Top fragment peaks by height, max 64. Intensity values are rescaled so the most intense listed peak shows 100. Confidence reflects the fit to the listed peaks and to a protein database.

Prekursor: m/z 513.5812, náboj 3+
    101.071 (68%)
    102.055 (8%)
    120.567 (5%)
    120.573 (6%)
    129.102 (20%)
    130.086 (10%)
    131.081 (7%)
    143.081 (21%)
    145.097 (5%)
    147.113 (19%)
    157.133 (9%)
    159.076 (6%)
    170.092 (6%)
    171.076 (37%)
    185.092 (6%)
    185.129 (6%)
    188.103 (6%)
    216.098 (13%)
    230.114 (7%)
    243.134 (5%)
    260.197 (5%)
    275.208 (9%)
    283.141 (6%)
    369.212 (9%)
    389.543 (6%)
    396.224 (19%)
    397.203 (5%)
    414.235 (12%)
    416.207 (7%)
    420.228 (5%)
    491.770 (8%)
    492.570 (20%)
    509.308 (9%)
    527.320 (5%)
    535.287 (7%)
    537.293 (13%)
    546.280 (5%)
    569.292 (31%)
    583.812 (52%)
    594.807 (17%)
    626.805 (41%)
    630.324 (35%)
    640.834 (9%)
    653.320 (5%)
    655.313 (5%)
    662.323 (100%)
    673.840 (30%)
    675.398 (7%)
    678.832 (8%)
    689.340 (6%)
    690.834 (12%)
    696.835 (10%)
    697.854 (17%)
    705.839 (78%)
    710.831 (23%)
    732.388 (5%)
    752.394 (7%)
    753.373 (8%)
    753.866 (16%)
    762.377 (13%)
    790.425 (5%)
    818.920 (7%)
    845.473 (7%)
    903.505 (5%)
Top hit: [Carbamidomethyl]-ASADSM[Oxidation]IDRVC[Carbamidomethyl]IK (35%) / something unlisted (65%)
Neutral mass: 1537.722 Da
Fragment matches: 101.071 (a1), 129.102 (y1-H2O), 130.086 (y1-NH3), 131.081 (internal SA-CO), 147.113 (y1), 159.076 (internal SA), 188.103 (a2), 216.098 (b2), 260.197 (y2), 416.207 (internal RVC[Carbamidomethyl]), 420.228 (y3), 537.293 (y9-CH4SO²⁺), 569.292 (y9²⁺), 594.807 (y10-CH4SO²⁺), 626.805 (y10²⁺), 630.324 (y11-CH4SO²⁺), 653.320 (y11-H2O²⁺), 662.323 (y11²⁺), 673.840 (y12-CH4SO²⁺), 675.398 (y5), 696.835 (y12-H2O²⁺), 705.839 (y12²⁺), 790.425 (y6), 903.505 (y7)

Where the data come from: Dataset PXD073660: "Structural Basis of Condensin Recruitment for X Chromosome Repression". The biological source of the sample is Caenorhabditis elegans. Experimental condition: treatment: BS3 cross-linking; dose: 0.5 mM BS3; extract: in-gel trypsin digest of cross-linked bands. Digest: trypsin. Instrument = Orbitrap Ascend.